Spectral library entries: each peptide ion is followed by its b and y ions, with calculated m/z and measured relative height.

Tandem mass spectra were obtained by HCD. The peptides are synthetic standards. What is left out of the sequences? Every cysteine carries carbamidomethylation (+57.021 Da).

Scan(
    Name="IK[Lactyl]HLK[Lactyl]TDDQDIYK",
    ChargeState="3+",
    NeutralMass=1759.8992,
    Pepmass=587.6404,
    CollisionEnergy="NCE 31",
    peak_list=[(147.113,9692,"y1"),(282.679,599,"b4(2+)"),(310.176,6523,"y2"),(314.207,3760,"b2"),(382.737,3481,"b5(2+)"),(423.260,3120,"y3"),(433.261,1914,"b6(2+)"),(451.266,10000,"b3"),(490.774,2283,"b7(2+)"),(538.287,2083,"y4"),(548.288,2654,"b8(2+)"),(564.350,2676,"b4"),(599.285,1007,"y9(2+)"),(655.827,757,"y10(2+)"),(666.346,3103,"y5"),(669.830,2277,"b10(2+)"),(724.357,344,"y11(2+)"),(764.466,1935,"b5"),(781.373,6040,"y6"),(807.904,473,"b12(2+)"),(824.415,4978,"y12(2+)"),(896.400,4963,"y7"),(980.541,243,"b7"),(997.447,6587,"y8"),(1095.568,149,"b8"),(1223.627,110,"b9"),(1310.647,815,"y10"),(1338.654,2426,"b10"),(1451.738,136,"b11")]
)

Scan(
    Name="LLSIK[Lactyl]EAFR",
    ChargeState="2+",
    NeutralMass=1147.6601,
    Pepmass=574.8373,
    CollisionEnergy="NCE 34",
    peak_list=[(175.119,832,"y1"),(227.175,1395,"b2"),(314.207,778,"b3"),(322.187,341,"y2"),(361.695,565,"y5(2+)"),(393.224,823,"y3"),(418.237,277,"y6(2+)"),(427.292,51,"b4"),(461.753,72,"y7(2+)"),(518.295,63,"y8(2+)"),(522.267,1809,"y4"),(722.383,4053,"y5"),(835.467,1647,"y6"),(922.499,10000,"y7"),(1035.583,970,"y8")]
)

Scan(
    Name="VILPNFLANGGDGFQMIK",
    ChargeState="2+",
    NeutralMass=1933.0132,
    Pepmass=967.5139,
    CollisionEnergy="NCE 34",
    peak_list=[(147.113,4487,"y1"),(213.160,10000,"b2"),(260.197,1388,"y2"),(391.237,1583,"y3"),(519.296,1384,"y4"),(666.364,1321,"y5"),(723.386,3208,"y6"),(895.434,1069,"y8"),(952.456,4263,"y9"),(1066.499,5908,"y10"),(1137.536,7681,"y11"),(1250.620,3325,"y12"),(1397.688,2191,"y13"),(1511.731,1074,"y14"),(1608.784,2827,"y15")]
)

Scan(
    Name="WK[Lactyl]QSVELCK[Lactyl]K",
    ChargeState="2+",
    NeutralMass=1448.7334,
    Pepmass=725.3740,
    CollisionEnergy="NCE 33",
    peak_list=[(147.113,4673,"y1"),(347.229,6416,"y2"),(387.203,10000,"b2"),(515.261,2646,"b3"),(602.293,544,"b4")]
)

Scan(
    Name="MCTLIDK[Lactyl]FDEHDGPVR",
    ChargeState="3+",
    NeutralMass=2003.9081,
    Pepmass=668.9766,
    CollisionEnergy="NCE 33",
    peak_list=[(175.119,6133,"y1"),(340.677,883,"y6(2+)"),(405.199,277,"y7(2+)"),(428.262,10000,"y4"),(462.712,646,"y8(2+)"),(536.246,1638,"y9(2+)"),(541.256,411,"b8(2+)"),(543.289,2532,"y5"),(636.304,4211,"y10(2+)"),(680.347,3813,"y6"),(693.818,7148,"y11(2+)"),(750.360,6768,"y12(2+)"),(806.902,2651,"y13(2+)"),(809.390,3877,"y7"),(857.426,2595,"y14(2+)"),(924.417,5386,"y8"),(1071.485,6753,"y9"),(1271.601,1953,"y10"),(1386.628,5049,"y11"),(1499.713,1880,"y12")]
)

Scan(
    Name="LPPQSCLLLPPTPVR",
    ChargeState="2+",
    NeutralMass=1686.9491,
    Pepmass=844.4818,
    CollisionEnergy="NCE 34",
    peak_list=[(175.119,7266,"y1"),(211.144,1968,"b2"),(436.255,779,"b4"),(569.341,485,"y5"),(666.393,8340,"y6"),(683.318,945,"b6"),(779.477,2390,"y7"),(787.940,8828,"y14(2+)"),(796.402,1426,"b7"),(892.561,1390,"y8"),(909.486,1193,"b8"),(1005.646,957,"y9"),(1165.676,886,"y10"),(1252.708,2761,"y11"),(1477.820,10000,"y13")]
)

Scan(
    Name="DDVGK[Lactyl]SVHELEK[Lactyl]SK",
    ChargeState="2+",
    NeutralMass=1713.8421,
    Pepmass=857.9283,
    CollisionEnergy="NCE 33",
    peak_list=[(147.113,2739,"y1"),(231.061,2896,"b2"),(234.145,5024,"y2"),(330.130,2496,"b3"),(387.151,1132,"b4"),(434.261,4846,"y3"),(471.748,1281,"y7(2+)"),(520.238,567,"b9(2+)"),(521.282,165,"y8(2+)"),(563.304,2549,"y4"),(564.798,892,"y9(2+)"),(587.267,1887,"b5"),(641.302,212,"b11(2+)"),(664.856,2383,"y10(2+)"),(674.299,873,"b6"),(676.388,3428,"y5"),(693.367,6133,"y11(2+)"),(742.901,5640,"y12(2+)"),(800.415,891,"y13(2+)"),(805.430,4944,"y6"),(910.427,1915,"b8"),(942.489,9902,"y7"),(1039.469,2900,"b9"),(1041.557,3306,"y8"),(1128.589,10000,"y9"),(1152.553,2478,"b10"),(1281.596,3616,"b11"),(1328.706,1470,"y10"),(1385.727,5034,"y11"),(1481.712,1332,"b12"),(1568.744,604,"b13")]
)

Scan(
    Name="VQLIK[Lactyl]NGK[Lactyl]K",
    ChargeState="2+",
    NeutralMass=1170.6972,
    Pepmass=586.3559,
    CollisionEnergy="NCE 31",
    peak_list=[(147.113,1520,"y1"),(228.134,10000,"b2"),(341.218,3074,"b3"),(347.229,594,"y2"),(359.708,191,"y5(2+)"),(404.250,1472,"y3"),(416.250,587,"y6(2+)"),(454.302,202,"b4"),(472.792,366,"y7(2+)"),(518.293,2395,"y4"),(536.822,414,"y8(2+)"),(654.419,12,"b5"),(718.409,5146,"y5"),(768.461,42,"b6"),(825.483,94,"b7"),(831.493,4260,"y6"),(944.578,7480,"y7"),(1072.636,382,"y8")]
)

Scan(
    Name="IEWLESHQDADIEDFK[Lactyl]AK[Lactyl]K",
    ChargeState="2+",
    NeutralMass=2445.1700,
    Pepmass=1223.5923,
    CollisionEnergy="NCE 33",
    peak_list=[(147.113,1871,"y1"),(243.134,4062,"b2"),(347.229,10000,"y2"),(418.266,6021,"y3"),(429.213,6069,"b3"),(542.297,1719,"b4"),(618.382,3889,"y4"),(662.794,1050,"b11(2+)"),(671.340,1050,"b5"),(765.451,4233,"y5"),(844.910,994,"y13(2+)"),(880.477,2197,"y6"),(888.426,685,"y14(2+)"),(895.431,1394,"b7"),(1009.489,2399,"y16(2+)"),(1009.520,2399,"y7"),(1023.489,2236,"b8"),(1102.529,1830,"y17(2+)"),(1122.604,3032,"y8"),(1138.516,2278,"b9"),(1209.553,1316,"b10"),(1237.631,1901,"y9"),(1308.668,1438,"y10"),(1324.580,3357,"b11"),(1423.695,2546,"y11"),(1437.664,1365,"b12"),(1551.754,1252,"y12"),(1566.707,941,"b13"),(1681.734,1870,"b14"),(1688.813,1370,"y13"),(1775.845,1154,"y14"),(1904.887,654,"y15")]
)

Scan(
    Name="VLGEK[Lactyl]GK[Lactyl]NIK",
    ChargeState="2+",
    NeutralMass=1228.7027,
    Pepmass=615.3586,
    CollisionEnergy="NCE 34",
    peak_list=[(147.113,922,"y1"),(213.160,2064,"b2"),(260.197,401,"y2"),(270.181,669,"b3"),(374.240,936,"y3"),(399.224,171,"b4"),(416.250,1049,"y6(2+)"),(480.772,161,"y7(2+)"),(509.282,562,"y8(2+)"),(565.824,1032,"y9(2+)"),(574.356,476,"y4"),(599.340,68,"b5"),(631.377,3708,"y5"),(656.361,55,"b6"),(831.493,2905,"y6"),(960.536,740,"y7"),(970.520,92,"b8"),(1017.557,10000,"y8"),(1130.642,756,"y9")]
)

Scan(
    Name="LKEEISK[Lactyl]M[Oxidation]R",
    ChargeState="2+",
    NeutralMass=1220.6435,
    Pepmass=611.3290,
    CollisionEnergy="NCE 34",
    peak_list=[(175.119,1024,"y1"),(242.186,3286,"b2"),(322.154,370,"y2"),(371.229,2108,"b3"),(500.271,860,"b4"),(522.270,573,"y3"),(554.787,3975,"y8(2+)"),(609.302,3711,"y4"),(613.356,371,"b5"),(700.388,89,"b6"),(722.387,2435,"y5"),(851.429,3511,"y6"),(980.472,10000,"y7"),(1108.567,370,"y8")]
)

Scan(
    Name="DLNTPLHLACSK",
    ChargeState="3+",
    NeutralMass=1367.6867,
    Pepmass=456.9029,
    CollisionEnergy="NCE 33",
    peak_list=[(147.113,2546,"y1"),(229.118,2983,"b2"),(234.145,2355,"y2"),(343.161,228,"b3"),(358.181,6797,"y6(2+)"),(394.175,3408,"y3"),(396.206,210,"b7(2+)"),(414.723,1782,"y7(2+)"),(463.250,6489,"y8(2+)"),(465.213,6377,"y4"),(513.774,2395,"y9(2+)"),(541.262,223,"b5"),(570.795,855,"y10(2+)"),(578.297,8462,"y5"),(654.346,595,"b6"),(715.356,10000,"y6"),(828.440,3054,"y7"),(925.492,7417,"y8")]
)

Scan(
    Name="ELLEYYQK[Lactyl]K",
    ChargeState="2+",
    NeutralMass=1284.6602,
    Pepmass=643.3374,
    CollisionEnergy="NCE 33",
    peak_list=[(147.113,1882,"y1"),(243.134,2418,"b2"),(347.229,221,"y2"),(401.211,192,"y5(2+)"),(475.287,5259,"y3"),(638.351,4375,"y4"),(801.414,7627,"y5"),(930.457,10000,"y6"),(1043.541,2776,"y7")]
)